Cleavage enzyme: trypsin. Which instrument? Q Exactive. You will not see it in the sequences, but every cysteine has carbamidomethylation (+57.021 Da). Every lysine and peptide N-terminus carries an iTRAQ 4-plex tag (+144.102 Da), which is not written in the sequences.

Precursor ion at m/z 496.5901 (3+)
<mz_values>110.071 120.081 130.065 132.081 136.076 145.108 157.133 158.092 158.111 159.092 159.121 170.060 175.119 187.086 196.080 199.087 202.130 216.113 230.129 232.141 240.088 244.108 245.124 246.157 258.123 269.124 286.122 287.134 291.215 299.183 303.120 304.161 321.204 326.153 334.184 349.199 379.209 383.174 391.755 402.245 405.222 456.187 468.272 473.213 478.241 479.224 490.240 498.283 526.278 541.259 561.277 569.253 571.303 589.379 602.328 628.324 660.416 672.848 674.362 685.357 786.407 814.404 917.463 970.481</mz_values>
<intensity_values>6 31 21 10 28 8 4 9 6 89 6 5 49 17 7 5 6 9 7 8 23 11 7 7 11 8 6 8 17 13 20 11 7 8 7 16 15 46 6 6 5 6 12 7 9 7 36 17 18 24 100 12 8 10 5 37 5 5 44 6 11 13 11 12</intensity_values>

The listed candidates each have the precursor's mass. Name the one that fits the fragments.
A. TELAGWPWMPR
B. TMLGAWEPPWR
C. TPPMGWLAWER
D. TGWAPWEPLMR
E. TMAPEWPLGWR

C, sequence TPPMGWLAWER.

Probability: 0.99
Matched peaks: 175.119 = y1, 304.161 = y2, 490.240 = y3, 561.277 = y4, 674.362 = y5, 917.463 = y7, 246.157 = b1, 571.303 = b4, 628.324 = b5, 814.404 = b6, 158.092 = y1-NH3, 287.134 = y2-NH3, 473.213 = y3-NH3, 786.407 = a6, 216.113 = GW-CO internal, 230.129 = AW-CO internal, 244.108 = GW internal, 258.123 = AW internal, 286.122 = PMG internal, 326.153 = PPM internal, 383.174 = PPMG internal, 569.253 = PPMGW internal, 159.092 = imm W, 145.108 = whole tag